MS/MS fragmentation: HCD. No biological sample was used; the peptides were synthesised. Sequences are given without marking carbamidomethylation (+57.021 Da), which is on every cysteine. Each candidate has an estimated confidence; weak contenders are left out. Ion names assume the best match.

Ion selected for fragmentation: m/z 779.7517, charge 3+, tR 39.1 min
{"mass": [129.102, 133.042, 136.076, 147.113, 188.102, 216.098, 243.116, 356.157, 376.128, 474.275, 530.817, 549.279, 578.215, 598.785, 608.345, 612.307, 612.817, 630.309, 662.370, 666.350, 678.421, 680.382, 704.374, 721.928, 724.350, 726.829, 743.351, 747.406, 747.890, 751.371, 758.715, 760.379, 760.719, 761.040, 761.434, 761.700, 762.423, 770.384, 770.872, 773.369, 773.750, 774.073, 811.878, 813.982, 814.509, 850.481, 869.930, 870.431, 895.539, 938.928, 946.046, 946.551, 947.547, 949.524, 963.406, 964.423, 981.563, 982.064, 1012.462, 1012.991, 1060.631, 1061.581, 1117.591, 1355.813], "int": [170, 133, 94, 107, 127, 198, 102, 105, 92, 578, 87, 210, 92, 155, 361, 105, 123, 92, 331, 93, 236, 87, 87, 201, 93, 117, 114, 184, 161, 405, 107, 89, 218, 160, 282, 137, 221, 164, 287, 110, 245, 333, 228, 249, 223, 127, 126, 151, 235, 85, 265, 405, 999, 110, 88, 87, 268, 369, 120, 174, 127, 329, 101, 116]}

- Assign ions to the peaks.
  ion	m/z
y1-H2O	129.102
Imm-C(cam)	133.042
Imm-Y	136.076
y1	147.113
a2	188.102
b2	216.098
b3	376.128
y8^2	474.275
y9^2	530.817
y5-NH3	608.345
y12^2	678.421
y13^2	721.928
precursor-H2O^3	773.750
precursor-NH3^3	774.073
y15^2	813.982
y7	850.481
y17^2	946.046
y17^2 13C	946.551
y8	947.547
b9-H2O	964.423
y18^2	981.563
y18^2 13C	982.064
y9	1060.631
y19^2	1061.581
y12	1355.813

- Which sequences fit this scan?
  NTCATYALSPVVLPPQPQPRK [99%]